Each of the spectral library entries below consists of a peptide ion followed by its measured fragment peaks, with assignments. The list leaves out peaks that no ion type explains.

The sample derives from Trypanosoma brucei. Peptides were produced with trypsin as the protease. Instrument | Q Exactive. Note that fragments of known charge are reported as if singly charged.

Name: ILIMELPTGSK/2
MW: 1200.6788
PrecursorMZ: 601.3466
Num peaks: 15
102.056 13 immonium E
104.053 9 immonium M
129.103 32 y1-H2O
130.086 9 y1-NH3
147.113 11 y1
199.181 100 a2
227.176 91 b2
340.260 9 b3
471.254 8 y5-H2O
489.268 96 y5
713.377 8 y7-H2O
731.396 39 y7
862.435 90 y8
975.518 74 y9
1088.599 8 y10
Estimated confidence: secure, 99%

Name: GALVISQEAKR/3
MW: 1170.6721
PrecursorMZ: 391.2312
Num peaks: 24
101.072 18 a2
129.066 8 b2
157.134 6 internal AL-CO
173.129 17 internal IS-CO
175.119 14 y1
185.130 3 internal AL
185.165 39 internal LV-CO
201.124 13 internal IS
213.160 12 internal LV
216.098 3 internal SQ
242.150 12 b3
303.214 2 y2
307.175 4 y5-H2O++
372.223 4 y10+++
374.252 7 y3
503.292 18 y4
614.328 8 y5-NH3
631.353 15 y5
669.396 4 b7
701.360 5 y6-NH3
718.385 100 y6
813.457 4 y7-H2O
831.469 54 y7
930.538 11 y8
Estimated confidence: secure, 99%